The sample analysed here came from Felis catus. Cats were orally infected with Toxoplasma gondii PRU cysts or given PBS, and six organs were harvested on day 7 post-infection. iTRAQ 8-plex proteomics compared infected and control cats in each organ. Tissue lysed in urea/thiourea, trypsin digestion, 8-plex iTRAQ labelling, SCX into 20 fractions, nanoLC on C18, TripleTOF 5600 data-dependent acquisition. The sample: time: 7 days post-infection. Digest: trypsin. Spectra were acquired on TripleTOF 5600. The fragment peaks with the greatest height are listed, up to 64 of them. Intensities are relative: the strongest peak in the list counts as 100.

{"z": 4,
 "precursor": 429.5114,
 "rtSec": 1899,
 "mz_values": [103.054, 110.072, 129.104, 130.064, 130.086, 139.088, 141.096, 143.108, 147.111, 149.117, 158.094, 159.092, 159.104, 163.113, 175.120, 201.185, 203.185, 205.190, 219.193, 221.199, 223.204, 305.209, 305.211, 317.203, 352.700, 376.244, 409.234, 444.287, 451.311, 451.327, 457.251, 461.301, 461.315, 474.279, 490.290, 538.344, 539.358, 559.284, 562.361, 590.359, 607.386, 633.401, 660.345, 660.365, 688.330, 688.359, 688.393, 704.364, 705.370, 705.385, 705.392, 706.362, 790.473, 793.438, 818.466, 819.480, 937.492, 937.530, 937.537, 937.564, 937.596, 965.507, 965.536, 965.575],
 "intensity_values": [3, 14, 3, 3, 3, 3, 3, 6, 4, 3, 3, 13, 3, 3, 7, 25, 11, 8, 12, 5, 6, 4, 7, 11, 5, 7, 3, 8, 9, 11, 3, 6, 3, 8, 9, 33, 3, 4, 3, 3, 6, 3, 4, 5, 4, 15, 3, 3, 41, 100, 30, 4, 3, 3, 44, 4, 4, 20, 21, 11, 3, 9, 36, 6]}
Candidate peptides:
- [iTRAQ8plex]-REDLFIVSK[iTRAQ8plex] - 99%
Mods: an iTRAQ 8-plex tag on the N-terminus and an iTRAQ 8-plex tag on K9; Chemical formula: C64[13C]14H131N19[15N]2O21; Precursor error: -4.3 ppm; Intensity explained: 42%; Protein: NADP-dependent oxidoreductase domain-containing protein (AKR1B1, A0ABI7WVV1); Order taken from the database: I6-V7
Peak annotations: [(451.311, "y1 +K[iTRAQ8plex]"), (538.344, "y2 +S"), (461.315, "b1 +[iTRAQ8plex]-R"), (590.359, "b2 +E"), (705.385, "b3 +D"), (818.466, "b4 +L"), (965.536, "b5 +F"), (688.359, "b3-17"), (562.361, "a2"), (790.473, "a4"), (937.537, "a5"), (305.211, "cleaved tag")]